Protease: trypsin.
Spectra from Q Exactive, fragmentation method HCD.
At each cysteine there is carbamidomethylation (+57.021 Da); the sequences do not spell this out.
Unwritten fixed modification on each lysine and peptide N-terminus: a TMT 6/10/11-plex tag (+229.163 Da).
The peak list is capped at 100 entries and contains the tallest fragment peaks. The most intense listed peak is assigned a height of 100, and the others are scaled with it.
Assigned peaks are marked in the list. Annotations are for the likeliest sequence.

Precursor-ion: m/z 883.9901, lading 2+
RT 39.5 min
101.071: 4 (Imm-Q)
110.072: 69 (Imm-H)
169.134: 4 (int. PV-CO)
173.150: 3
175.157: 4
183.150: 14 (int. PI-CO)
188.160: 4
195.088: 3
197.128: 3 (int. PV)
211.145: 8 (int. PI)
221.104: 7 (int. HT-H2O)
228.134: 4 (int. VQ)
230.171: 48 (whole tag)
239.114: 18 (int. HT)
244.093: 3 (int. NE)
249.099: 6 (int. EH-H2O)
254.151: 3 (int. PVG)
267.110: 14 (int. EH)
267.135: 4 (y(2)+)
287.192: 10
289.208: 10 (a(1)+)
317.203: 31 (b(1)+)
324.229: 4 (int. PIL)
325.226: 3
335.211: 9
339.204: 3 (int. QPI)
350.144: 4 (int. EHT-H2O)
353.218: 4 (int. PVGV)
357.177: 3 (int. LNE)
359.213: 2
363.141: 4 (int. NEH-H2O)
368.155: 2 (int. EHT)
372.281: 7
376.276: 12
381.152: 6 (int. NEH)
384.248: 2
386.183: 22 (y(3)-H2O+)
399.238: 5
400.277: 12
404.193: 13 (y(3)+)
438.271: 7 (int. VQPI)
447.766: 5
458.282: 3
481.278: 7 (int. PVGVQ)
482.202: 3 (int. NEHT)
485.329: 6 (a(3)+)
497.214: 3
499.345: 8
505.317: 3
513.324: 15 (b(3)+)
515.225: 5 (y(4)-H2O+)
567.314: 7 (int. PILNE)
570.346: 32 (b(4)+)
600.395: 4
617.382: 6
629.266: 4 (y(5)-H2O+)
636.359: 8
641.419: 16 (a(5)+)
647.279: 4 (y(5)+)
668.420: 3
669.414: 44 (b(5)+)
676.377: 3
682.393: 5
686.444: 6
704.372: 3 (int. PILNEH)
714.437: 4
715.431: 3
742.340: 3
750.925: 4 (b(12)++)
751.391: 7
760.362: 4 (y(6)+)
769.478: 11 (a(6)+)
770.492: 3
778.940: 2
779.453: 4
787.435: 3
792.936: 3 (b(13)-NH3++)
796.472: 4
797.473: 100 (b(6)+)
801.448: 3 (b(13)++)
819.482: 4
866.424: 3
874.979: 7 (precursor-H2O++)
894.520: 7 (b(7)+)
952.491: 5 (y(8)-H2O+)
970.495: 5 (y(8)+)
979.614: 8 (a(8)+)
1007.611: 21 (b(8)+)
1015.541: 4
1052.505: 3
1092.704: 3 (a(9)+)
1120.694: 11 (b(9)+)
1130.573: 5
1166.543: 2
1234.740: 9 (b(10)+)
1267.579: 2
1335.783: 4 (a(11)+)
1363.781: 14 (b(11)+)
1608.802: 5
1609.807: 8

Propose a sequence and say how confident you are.
SPVGVQPILNEHTF 0.99

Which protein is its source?
Haptoglobin (HP, P00738), residues 326 to 339 (not unique: other genes encoding it, 1).

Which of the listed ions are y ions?
y2, y3, y5, y6 and y8.

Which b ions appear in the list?
b1, b3, b4, b5, b6, b7, b8, b9, b10, b11, b12 and b13.